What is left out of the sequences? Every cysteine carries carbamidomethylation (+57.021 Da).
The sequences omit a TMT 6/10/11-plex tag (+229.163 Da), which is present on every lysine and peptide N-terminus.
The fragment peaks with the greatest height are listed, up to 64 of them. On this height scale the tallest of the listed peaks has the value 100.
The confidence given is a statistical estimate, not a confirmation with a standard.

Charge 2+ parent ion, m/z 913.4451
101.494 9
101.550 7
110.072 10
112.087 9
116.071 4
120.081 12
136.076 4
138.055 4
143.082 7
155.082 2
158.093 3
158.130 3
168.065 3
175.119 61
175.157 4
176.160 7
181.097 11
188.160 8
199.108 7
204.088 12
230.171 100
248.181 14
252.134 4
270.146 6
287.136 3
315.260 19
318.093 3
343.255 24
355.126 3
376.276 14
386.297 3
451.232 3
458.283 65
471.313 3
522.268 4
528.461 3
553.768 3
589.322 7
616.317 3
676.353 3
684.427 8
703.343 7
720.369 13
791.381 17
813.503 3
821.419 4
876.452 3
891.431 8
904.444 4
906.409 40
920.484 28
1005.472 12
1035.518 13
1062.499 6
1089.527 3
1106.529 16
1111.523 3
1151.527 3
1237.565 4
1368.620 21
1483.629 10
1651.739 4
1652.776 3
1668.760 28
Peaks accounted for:
- 175.119: y1 +R
- 451.232: y3 +FE
- 522.268: y4 +A
- 720.369: y6 +PT
- 821.419: y7 +T
- 920.484: y8 +V
- 1035.518: y9 +D
- 1237.565: y11 +SD
- 1368.620: y12 +M
- 1483.629: y13 +D
- 343.255: b1 +L
- 458.283: b2 +D
- 589.322: b3 +M
- 676.353: b4 +S
- 791.381: b5 +D
- 906.409: b6 +D
- 1005.472: b7 +V
- 1106.529: b8 +T
- 158.093: y1-NH3
- 287.136: y2-NH3
- 703.343: y6-NH3
- 315.260: a1
- 904.444: p-H2O++
- 181.097: int TP-H2O
- 199.108: int TP
- 252.134: int PTA-H2O
- 270.146: int PTA
- 318.093: int SDD
- 112.087: R-NH3 immonium
- 120.081: F immonium
- 230.171: cleaved tag
Best match: LDMSDDVTPTAFER
How sure: 99%
Modified residues: only the fixed ones | Molecular formula: C75[13C]4H125N18[15N]O28S | Calculated mass: 1824.8767 Da | Source protein: Collagen type VI alpha 6 chain (COL6A6, I3JDE9) | Protein's organism: Oreochromis niloticus

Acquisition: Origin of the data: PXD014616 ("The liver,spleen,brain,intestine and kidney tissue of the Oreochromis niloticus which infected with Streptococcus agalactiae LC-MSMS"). Sample species: Oreochromis niloticus niloticus. Sample conditions: fraction: 5. Protein cleavage by trypsin. The peptide ions were fragmented by HCD; the mass spectrometer was Q Exactive.